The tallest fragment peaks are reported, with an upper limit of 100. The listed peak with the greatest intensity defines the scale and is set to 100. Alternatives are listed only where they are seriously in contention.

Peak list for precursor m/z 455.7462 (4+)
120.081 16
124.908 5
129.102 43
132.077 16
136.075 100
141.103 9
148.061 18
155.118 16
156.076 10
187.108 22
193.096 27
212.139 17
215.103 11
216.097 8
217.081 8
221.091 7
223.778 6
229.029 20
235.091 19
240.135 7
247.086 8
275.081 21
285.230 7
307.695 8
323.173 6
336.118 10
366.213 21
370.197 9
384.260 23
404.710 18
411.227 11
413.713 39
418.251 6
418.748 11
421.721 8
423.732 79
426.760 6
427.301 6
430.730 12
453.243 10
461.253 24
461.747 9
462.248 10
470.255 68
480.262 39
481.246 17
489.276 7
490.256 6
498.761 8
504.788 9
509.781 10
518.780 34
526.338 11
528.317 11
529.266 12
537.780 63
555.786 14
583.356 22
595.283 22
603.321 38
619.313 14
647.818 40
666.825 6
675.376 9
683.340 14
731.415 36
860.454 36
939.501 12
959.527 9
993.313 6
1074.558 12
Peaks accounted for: y4 = 489.276; y5 = 603.321; y6 = 731.415; y6²⁺ = 366.213; y7 = 860.454; y7²⁺ = 430.730; y8 = 959.527; y8²⁺ = 480.262; y9 = 1074.558; y9²⁺ = 537.780; y10²⁺ = 619.313; y11²⁺ = 647.818; y12²⁺ = 683.340; b4 = 384.260; b6 = 526.338; b7 = 583.356; y7-H2O²⁺ = 421.721; y9-NH3²⁺ = 529.266; a3 = 285.230; int. GYD = 336.118; Imm-Y = 136.075
Proposed sequence: KALAAAGYDVEKNNSRI
Match probability: 99%
PTMs: none; Elemental formula: C78H130N24O26; Theoretical neutral mass: 1818.9588 Da; Precursor neutral mass: 1818.956 Da

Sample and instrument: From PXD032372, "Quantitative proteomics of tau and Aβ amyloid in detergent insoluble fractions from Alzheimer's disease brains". Sample origin: Homo sapiens. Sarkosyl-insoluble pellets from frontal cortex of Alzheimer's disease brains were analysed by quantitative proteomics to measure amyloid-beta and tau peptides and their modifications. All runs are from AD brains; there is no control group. Protease: Lys-N. Run on Orbitrap Eclipse, fragmented with HCD.